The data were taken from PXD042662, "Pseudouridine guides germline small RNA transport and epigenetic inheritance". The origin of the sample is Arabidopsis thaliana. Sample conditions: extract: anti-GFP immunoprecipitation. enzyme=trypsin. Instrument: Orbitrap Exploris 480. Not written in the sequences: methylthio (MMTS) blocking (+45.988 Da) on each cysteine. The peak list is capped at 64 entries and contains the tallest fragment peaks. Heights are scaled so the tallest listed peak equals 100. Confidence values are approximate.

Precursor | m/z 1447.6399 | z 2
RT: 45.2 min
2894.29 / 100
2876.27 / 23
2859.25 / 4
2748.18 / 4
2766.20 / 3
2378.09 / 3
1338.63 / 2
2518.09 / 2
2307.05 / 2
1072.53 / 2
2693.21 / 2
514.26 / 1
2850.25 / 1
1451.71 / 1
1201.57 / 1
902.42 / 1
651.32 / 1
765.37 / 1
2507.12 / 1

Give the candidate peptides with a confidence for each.
SNWEAGNTFTCSVLHEGLHNHHTEK (prob. 99%)

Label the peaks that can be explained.
514.26 y4 | 651.32 y5 | 765.37 y6 | 902.42 y7 | 1072.53 y9 | 1201.57 y10 | 1338.63 y11 | 1451.71 y12 | 2307.05 y20 | 2378.09 y21 | 2507.12 y22 | 2693.21 y23 | 2518.09 b22 | 2748.18 b24 | 2894.29 prec

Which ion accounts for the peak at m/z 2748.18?
m/z 2748.18 represents b24, namely the first 24 residues (SNWEAGNTFTCSVLHEGLHNHHTE), charge 1+.

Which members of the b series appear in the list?
b22 and b24.